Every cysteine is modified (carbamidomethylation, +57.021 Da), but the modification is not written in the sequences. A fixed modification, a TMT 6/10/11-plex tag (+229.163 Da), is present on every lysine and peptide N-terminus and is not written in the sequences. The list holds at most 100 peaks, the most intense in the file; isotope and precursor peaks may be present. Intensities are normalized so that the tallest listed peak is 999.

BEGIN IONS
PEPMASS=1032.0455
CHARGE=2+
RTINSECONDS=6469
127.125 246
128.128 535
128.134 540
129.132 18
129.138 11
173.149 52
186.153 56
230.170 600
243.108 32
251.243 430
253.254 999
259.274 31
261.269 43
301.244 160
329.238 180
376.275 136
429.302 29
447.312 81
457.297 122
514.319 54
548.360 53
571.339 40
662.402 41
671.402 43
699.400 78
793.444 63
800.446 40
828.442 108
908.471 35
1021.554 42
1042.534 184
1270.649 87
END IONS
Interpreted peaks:
376.275: y1+
447.312: y2+
548.360: y3+
662.402: y4+
793.444: y5+
908.471: y6+
1021.554: y7+
329.238: b1+
457.297: b2+
514.319: b3+
571.339: b4+
699.400: b5+
828.442: b6+
1042.534: b8+
1270.649: b10+
301.244: a1+
429.302: a2+
671.402: a5+
800.446: a6+
243.108: int(QGG)
230.170: whole tag
127.125: tag reporter
128.128: tag reporter
128.134: tag reporter
129.132: tag reporter
129.138: tag reporter
What it could be:
1. VQGGQEVDIN[+0.9840]MNTAK | confident
Modified residues: deamidation on N10 | Molecular formula: C81[13C]8H149N21[15N]2O30S | Calculated monoisotopic mass: 2062.0771 Da | Precursor error: -0.3 ppm | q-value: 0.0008 | Taxon: Mytilus galloprovincialis

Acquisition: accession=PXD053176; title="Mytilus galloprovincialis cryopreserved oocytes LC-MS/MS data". The sample analysed here came from Mytilus galloprovincialis. Experimental condition: material: oocytes; multiplexed conditions: seawater control, DMSO 1.5 M, ethylene glycol 1.5 M, each cryoprotectant with flash freezing or monitored slow freezing; fraction: 3. The proteins were cleaved with trypsin. Acquired on LTQ Orbitrap Elite.